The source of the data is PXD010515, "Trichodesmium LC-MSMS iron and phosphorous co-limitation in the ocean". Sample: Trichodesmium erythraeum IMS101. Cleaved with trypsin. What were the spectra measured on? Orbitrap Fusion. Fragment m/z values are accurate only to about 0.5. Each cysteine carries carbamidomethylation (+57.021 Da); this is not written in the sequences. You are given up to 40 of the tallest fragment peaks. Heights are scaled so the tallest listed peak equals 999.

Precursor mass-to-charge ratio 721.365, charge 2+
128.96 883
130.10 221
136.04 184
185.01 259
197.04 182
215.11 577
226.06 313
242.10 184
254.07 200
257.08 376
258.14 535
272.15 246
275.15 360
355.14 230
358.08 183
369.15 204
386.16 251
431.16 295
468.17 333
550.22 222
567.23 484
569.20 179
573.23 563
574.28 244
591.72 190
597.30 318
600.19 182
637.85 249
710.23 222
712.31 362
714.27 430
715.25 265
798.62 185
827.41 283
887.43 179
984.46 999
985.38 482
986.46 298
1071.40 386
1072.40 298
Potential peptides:
  EIKDEIFYEQK (0.99)
Mods: none; Chemical formula: C66H100N14O22; Calculated mass: 1440.7137 Da; Explained intensity: 43%; Cleavages seen: 6 of 10; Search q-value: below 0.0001; Taxon: Trichodesmium erythraeum; Residues whose order the peaks leave open: E1-I2, D4-E5, Y8-E9, Q10-K11
Peaks accounted for:
- a2, 215.11
- y2-NH3, 258.14
- y4, 567.23
- y5, 714.27
- y8, 1071.40
- y2-H2O, 257.08
- parent-H2O²⁺, 712.31
- y2, 275.15
- b4-H2O, 468.17
- b5-H2O, 597.30
- y8+i, 1072.40
- y6, 827.41
- y3-H2O, 386.16
- y4-NH3, 550.22
- Y immonium, 136.04
- y9²⁺, 600.19